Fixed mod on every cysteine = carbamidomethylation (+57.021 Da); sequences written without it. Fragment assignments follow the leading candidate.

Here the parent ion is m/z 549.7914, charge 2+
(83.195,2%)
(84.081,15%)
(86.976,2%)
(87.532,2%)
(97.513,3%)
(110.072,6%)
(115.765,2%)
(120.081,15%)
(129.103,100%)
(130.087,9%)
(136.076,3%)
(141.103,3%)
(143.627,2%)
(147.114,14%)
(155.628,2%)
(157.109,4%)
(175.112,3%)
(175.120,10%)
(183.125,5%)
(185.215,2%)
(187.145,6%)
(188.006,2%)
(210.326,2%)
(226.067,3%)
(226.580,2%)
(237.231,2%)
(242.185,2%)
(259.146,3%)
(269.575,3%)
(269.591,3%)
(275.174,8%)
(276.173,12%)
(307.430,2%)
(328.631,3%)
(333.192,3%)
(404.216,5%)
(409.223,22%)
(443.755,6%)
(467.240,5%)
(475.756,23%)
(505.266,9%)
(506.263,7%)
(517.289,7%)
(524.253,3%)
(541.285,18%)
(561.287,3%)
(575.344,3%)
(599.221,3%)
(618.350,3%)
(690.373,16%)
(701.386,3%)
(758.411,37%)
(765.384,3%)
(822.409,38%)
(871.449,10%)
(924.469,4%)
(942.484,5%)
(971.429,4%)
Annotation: 147.114 y1 +K | 275.174 y3 +GA | 404.216 y4 +E | 505.266 y5 +T | 618.350 y6 +I | 765.384 y7 +M(ox) | 822.409 y8 +G | 475.756 y9 2+ +K | 276.173 b2 +FK | 333.192 b3 +G | 129.103 y1-H2O | 130.087 y1-NH3 | 701.386 y7-CH4SO | 758.411 y8-CH4SO | 443.755 y9-CH4SO 2+ | 467.240 y9-NH3 2+ | 259.146 b2-NH3 | 517.289 precursor-CH4SO 2+ | 84.081 imm(K-NH3) | 120.081 imm(F)
Proposed peptide: FKGM(ox)ITEGAK as its M+1 isotope (90%)
Theoretical neutral mass: 1096.5587 Da | Share of listed intensity explained: 64% | Bonds covered: 8 of 9
Further peaks fit a co-eluting peptide: RAPIHDSFR [z=2] - 175.120 y1 | 409.223 y3 | 524.253 y4 | 575.344 b5 | 690.373 b6 | 871.449 y7 | 924.469 b8 | 942.484 y8

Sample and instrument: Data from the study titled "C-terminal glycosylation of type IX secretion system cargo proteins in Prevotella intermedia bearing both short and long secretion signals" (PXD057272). Origin (species): Prevotella intermedia ATCC 25611 = DSM 20706. Sample details: strain: ATCC 25611; medium: brain-heart infusion and tryptic soy broth with hemin, vitamin K and cysteine; time: 24 h growth. Proteolytic enzyme: trypsin. Acquisition instrument: Orbitrap Fusion Lumos.